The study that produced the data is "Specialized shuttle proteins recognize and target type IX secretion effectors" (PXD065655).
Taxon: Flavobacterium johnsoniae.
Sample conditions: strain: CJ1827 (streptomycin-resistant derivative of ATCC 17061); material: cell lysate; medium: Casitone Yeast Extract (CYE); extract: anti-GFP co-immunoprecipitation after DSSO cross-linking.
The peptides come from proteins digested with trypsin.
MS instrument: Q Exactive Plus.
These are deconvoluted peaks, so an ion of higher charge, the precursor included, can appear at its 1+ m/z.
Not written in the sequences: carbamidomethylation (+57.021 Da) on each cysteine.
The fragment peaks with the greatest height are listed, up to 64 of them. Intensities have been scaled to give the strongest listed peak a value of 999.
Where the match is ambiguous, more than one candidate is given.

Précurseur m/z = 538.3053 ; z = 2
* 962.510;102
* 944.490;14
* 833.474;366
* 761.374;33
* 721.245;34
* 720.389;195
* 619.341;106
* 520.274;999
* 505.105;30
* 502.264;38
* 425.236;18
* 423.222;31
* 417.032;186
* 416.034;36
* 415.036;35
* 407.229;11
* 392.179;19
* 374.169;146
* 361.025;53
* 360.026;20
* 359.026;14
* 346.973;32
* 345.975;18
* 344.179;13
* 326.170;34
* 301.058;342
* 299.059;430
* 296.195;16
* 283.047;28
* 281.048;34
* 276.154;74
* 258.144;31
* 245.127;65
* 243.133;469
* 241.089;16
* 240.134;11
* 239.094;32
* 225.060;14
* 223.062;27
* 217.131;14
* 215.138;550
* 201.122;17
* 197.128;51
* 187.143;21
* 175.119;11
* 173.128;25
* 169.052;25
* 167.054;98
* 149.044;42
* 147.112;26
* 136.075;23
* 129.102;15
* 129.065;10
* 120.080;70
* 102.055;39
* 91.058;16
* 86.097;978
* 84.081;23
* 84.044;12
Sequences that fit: {"IEITVPFEK": "confident"}
Formula: C51H82N10O15; Mass error: -0.1 ppm; Matched intensity: 72%; From protein: Putative auto-transporter adhesin, head GIN domain (SAMN05444388_115106, A0A1M5V383); Organism: Flavobacterium johnsoniae; Observed mass: 1074.596 Da; Stretches of unproven order: none
What each peak is:
520.274 → y4
86.097 → imm. L/I
215.138 → a2
243.133 → b2
833.474 → y7
720.389 → y6
374.169 → int. PFE
619.341 → y5
962.510 → y8
276.154 → y2
120.080 → imm. F
245.127 → int. PF
197.128 → int. VP
102.055 → imm. E
502.264 → y4-H2O
326.170 → int. EIT-H2O
258.144 → y2-H2O
423.222 → y3
147.112 → y1
173.128 → int. TV-CO
84.081 → imm. K-NH3
201.122 → int. TV
129.102 → y1-H2O
217.131 → int. PF-CO
344.179 → int. EIT
84.044 → imm. E-H2O